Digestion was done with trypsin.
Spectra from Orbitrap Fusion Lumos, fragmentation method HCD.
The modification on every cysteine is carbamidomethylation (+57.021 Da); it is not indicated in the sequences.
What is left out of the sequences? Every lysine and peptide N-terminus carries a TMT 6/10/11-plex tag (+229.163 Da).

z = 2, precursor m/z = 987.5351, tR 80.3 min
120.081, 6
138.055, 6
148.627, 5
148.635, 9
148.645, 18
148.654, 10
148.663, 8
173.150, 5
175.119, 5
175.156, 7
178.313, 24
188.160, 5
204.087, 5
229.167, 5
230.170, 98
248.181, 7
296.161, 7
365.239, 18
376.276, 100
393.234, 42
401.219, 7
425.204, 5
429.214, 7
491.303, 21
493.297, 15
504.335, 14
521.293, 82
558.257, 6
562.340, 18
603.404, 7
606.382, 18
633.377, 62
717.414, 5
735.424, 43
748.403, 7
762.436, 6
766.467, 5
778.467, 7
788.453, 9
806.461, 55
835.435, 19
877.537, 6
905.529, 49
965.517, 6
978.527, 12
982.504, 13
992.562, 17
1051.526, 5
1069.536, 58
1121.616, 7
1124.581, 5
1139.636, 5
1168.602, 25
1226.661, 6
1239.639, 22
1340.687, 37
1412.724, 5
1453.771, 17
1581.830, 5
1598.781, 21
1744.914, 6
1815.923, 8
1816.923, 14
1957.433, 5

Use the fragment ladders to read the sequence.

Precursor: m/z 987.5351; charge: 2+; neutral mass: 1973.056 Da.

y ladder, starting at 19.018 for water plus a proton, read from the C-terminus:
y1 376.276: +357.258 = K(+229.16)
y2 491.303: +115.027 = D
y3 562.340: +71.037 = A
y4 633.377: +71.037 = A
y5 748.403: +115.026 = D
y6 835.435: +87.032 = S
y7 982.504: +147.069 = F
y8 1069.536: +87.032 = S
y9 1168.602: +99.066 = V
y10 1239.639: +71.037 = A
y11 1340.687: +101.048 = T
y12 1453.771: +113.084 = L/I
y13 1581.830: +128.059 = Q
From the end of the y ladder to the whole peptide (MH+): 392.23 = Y with the terminal +229.16

Series: b; read from: N-terminus; start: a proton (1.007):
b1 393.234: +392.227 = Y with the terminal +229.16
b2 521.293: +128.059 = Q
b4 735.424: +214.131 = tentatively L/I + T, order unknown
b5 806.461: +71.037 = A
b6 905.529: +99.068 = V
b7 992.562: +87.033 = S
b8 1139.636: +147.074 = F
b9 1226.661: +87.025 = S
b(n) 1412.724: +186.063 = tentatively W, or A + D, or E + G, order unknown
b(n) 1598.781: +186.057 = tentatively A + D, or E + G, order unknown
From the last b ion to the whole peptide (MH+, less water): 357.27 = K(+229.16)

The match is the peptide YQITAVSFSDAADK. Its calculated mass is 1973.051 Da. The masses do not tell L from I, so that choice is not read from the ladders.

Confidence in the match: near certain, 99%
Interpreted peaks: 376.276 -> y(1), 230.170 -> whole tag, 521.293 -> b(2), 633.377 -> y(4), 1069.536 -> y(8), 806.461 -> b(5), 905.529 -> b(6), 735.424 -> b(4), 393.234 -> b(1), 1340.687 -> y(11), 1168.602 -> y(9), 1239.639 -> y(10), 1598.781 -> b(13), 491.303 -> y(2), 835.435 -> y(6), 365.239 -> a(1), 606.382 -> a(3), 562.340 -> y(3), 992.562 -> b(7), 1453.771 -> y(12), 493.297 -> a(2), 982.504 -> y(7), 978.527 -> p-H2O++, 788.453 -> b(5)-H2O, 1121.616 -> b(8)-H2O, 778.467 -> a(5), 748.403 -> y(5), 120.081 -> immonium F, 1226.661 -> b(9), 877.537 -> a(6), 717.414 -> b(4)-H2O, 1581.830 -> y(13), 1412.724 -> b(11), 1051.526 -> y(8)-H2O, 1139.636 -> b(8)